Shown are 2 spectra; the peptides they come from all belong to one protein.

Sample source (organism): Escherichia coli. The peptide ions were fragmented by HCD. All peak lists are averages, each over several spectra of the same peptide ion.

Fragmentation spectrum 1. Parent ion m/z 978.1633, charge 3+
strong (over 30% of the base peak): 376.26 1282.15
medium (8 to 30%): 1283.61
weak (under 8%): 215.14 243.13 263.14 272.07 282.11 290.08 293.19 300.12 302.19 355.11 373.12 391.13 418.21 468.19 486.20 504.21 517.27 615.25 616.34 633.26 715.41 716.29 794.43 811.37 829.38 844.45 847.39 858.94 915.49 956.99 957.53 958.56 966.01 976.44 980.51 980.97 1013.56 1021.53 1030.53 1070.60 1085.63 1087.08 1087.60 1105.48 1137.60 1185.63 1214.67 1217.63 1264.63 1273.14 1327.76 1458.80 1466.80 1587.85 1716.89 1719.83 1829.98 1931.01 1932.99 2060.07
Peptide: AQARECTLETLEEMLEKLEVVVNER (prob. 99%)
What each peak is: 957.53 y8, 966.01 y16++, 844.45 y7, 1030.53 y17++, 1214.67 y10, 1085.63 y9, 1716.89 y14, 616.34 y5, 715.41 y6, 1137.60 y19++, 517.27 y4, 1327.76 y11, 1587.85 y13, 1458.80 y12, 1087.08 y18++, 1931.01 y16, 915.49 y15++, 1829.98 y15, 418.21 y3, 858.94 y14++, 1021.53 y17-H2O++, 2060.07 y17, 794.43 y13++

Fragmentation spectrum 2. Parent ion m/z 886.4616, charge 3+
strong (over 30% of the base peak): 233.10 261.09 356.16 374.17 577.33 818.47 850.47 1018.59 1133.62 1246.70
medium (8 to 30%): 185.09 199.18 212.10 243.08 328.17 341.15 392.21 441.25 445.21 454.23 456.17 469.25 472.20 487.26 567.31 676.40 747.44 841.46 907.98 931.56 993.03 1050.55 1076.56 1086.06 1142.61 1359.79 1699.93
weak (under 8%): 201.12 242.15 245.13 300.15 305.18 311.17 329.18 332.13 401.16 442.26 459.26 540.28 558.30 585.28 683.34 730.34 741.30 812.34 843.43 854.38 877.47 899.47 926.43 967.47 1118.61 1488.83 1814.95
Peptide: EMLIADGIDPNELLNSLAAVK(cm)SGTK (prob. 99%)
What each peak is: 261.09 b2, 374.17 b3, 1133.62 y11, 850.47 y16++, 1246.70 y12, 233.10 a2, 356.16 b3-H2O, 1086.06 y21++, 907.98 y17++, 1699.93 y16, 392.21 y4, 1359.79 y13, 341.15 int PNE, 1050.55 y20++, 454.23 int PNEL, 993.03 y19++, 469.25 b4-H2O, 487.26 b4, 841.46 y16-H2O++, 456.17 int DPNE, 567.31 y11++, 243.08 b2-H2O, 1142.61 y22++, 212.10 int PN, 1814.95 y17, 1488.83 y14, 401.16 int DGID, 305.18 y3, 242.15 int AAV, 300.15 int IAD, 459.26 a4, 201.12 int SL, 899.47 y17-NH3++, 245.13 int ML, 558.30 b5, 730.34 b7, 843.43 b8, 540.28 b5-H2O

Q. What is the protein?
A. DNA-binding protein H-NS (hns, P0ACF8).

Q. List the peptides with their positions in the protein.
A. AQARECTLETLEEMLEKLEVVVNER (16-40), EMLIADGIDPNELLNSLAAVKSGTK (63-87).

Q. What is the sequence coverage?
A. Together they cover 50 out of 137 residues (36%).